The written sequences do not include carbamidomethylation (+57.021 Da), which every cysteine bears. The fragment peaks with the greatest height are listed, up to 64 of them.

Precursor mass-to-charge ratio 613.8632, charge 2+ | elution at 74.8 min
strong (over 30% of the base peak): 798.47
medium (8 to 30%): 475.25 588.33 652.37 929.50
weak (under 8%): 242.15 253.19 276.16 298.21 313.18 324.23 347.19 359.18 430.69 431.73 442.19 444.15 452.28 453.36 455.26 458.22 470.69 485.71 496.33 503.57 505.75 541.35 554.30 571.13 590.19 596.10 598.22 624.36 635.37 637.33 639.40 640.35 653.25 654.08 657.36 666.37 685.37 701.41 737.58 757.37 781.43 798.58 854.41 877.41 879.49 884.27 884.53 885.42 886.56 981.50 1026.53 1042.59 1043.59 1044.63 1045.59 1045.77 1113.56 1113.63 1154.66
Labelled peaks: y2 (276.16); b3 (298.21); internal PLL (324.23); y3 (347.19); y4-NH3 (458.22); y4 (475.25); y5 (588.33); b6 (639.40); internal PLLQAE (652.37); y6 (701.41); y7-NH3 (781.43); y7 (798.47); y8 (929.50); y9 (1042.59); y10 (1113.63)
Suggested sequence: IALMPLLQAEK
Estimated probability: 0.99
Other possibilities: none
Formula: C56H99N13O15S
Calculated mass: 1225.7104 Da
Mass error: +1.2 ppm
Intensity explained: 59%
Bond coverage: 9 of 10
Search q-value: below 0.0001
Neutral mass: 1225.712 Da
Stretches of unproven order: E10-K11

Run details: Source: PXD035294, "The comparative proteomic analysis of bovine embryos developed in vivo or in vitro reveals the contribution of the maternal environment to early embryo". Sample from Bos taurus. The study compares the proteome of bovine embryos developed in vivo (recovered from superovulated, inseminated donors) with embryos produced in vitro, to assess the maternal contribution to early development. Pools of 4 grade-1 embryos at five stages (4-6 cell, 8-12 cell, morula, compact morula, blastocyst) were analysed by label-free quantitative nanoLC-MS/MS, with 3-4 pools per origin and stage. Sample details: material: pool of 4 embryos; time: 8-12 cell stage. Protein digestion was performed with trypsin. Measured on timsTOF.